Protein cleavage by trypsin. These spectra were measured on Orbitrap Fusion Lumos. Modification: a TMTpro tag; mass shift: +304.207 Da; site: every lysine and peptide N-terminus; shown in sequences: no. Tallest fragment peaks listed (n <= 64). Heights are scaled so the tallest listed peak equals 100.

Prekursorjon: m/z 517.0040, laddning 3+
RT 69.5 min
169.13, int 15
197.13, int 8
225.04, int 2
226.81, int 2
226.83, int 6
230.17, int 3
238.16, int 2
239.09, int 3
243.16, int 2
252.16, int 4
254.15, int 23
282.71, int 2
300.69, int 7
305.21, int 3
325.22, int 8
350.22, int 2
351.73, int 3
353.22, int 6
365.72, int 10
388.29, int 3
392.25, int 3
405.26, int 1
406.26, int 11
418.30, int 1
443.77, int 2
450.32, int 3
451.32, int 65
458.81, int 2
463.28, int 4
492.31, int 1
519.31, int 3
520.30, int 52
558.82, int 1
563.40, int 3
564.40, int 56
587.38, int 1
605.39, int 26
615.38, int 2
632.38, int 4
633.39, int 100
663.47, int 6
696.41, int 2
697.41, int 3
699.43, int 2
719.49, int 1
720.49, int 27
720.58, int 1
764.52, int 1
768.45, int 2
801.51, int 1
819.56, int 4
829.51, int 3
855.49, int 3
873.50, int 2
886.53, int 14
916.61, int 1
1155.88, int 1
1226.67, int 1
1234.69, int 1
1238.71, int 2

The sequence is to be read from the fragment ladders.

For precursor m/z 517.0040 and charge 3+: neutral mass 1547.990 Da.

For the y series, read from the C-terminus and start from water plus a proton (19.018):
y1 451.32: +432.30 = K(+304.21)
y2 564.40: +113.08 = L/I
y3 663.47: +99.07 = V
y4 720.49: +57.02 = G
y5 819.56: +99.07 = V
y6 916.61: +97.05 = P
Spacing between the final y ion and MH+: 632.39 = a gap, not read here

b ions: N-terminus first, starting mass one proton (1.007):
b1 392.25: +391.24 = S with the terminal +304.21
b2 463.28: +71.03 = A
b3 520.30: +57.02 = G
b4 633.39: +113.09 = L/I
b6 829.51: +196.12 = a mass that would fit P + V
b7 886.53: +57.02 = G
Difference between MH+ less water and the last b ion: 644.46 = a gap, not read here

We match the spectrum to SAGIPVGVIK, calculated mass 1547.990 Da. The mass differences alone cannot distinguish L from I.

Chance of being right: 0.99
Fragment matches:
| m/z | ion |
|---|---|
| 169.13 | internal PV-28 |
| 197.13 | internal PV |
| 254.15 | internal PVG |
| 282.71 | y2^2 |
| 305.21 | tag ion |
| 353.22 | internal PVGV |
| 392.25 | b1 |
| 451.32 | y1 |
| 458.81 | y6^2 |
| 463.28 | b2 |
| 492.31 | a3 |
| 520.30 | b3 |
| 564.40 | y2 |
| 605.39 | a4 |
| 615.38 | b4-18 |
| 633.39 | b4 |
| 663.47 | y3 |
| 720.49 | y4 |
| 801.51 | a6 |
| 819.56 | y5 |
| 829.51 | b6 |
| 886.53 | b7 |
| 916.61 | y6 |